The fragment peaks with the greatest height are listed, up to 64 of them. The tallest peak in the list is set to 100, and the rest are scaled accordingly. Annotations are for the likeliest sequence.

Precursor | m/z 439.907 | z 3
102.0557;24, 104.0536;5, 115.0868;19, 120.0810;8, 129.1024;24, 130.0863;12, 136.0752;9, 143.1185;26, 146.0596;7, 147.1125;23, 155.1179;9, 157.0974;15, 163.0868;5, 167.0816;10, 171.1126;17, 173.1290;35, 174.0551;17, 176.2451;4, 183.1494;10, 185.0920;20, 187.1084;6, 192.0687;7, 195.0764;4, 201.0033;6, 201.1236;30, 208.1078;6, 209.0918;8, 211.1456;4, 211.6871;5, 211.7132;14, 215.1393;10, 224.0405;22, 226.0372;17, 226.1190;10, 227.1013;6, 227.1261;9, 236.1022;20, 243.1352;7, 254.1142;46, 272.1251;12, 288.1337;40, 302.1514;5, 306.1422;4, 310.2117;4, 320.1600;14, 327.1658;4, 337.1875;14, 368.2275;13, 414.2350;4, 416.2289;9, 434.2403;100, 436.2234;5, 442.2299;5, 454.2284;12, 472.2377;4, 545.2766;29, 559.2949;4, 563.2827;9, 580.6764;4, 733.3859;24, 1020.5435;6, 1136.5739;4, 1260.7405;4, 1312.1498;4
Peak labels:
147.1125,y1
337.1875,y2
434.2403,y3
563.2827,y4
733.3859,y6
1020.5435,y9
559.2949,y10++
201.1236,b2
472.2377,b5
129.1024,y1-H2O
130.0863,y1-NH3
320.1600,y2-NH3
416.2289,y3-H2O
545.2766,y4-H2O
454.2284,b5-H2O
173.1290,a2
254.1142,int(SPS-H2O)
272.1251,int(SPS)
442.2299,int(PSSLG)
102.0557,imm. E
Sequence: LSPSSLGLEPW[+3.9949]K
Reliability: 0.90
Mods: oxidation to kynurenine on W11
Calculated monoisotopic mass: 1316.6976 Da
Protein: Putative NAD(P)H nitroreductase YfkO (yfkO, O34475)
Protein positions: 41-52
Observed mass: 1316.699 Da

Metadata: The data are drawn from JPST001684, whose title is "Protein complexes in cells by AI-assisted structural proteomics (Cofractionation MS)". The analysed material came from Bacillus subtilis subsp. subtilis str. 168. Recorded for this sample: strain: 168. Protein cleavage by trypsin. Spectra from Q Exactive.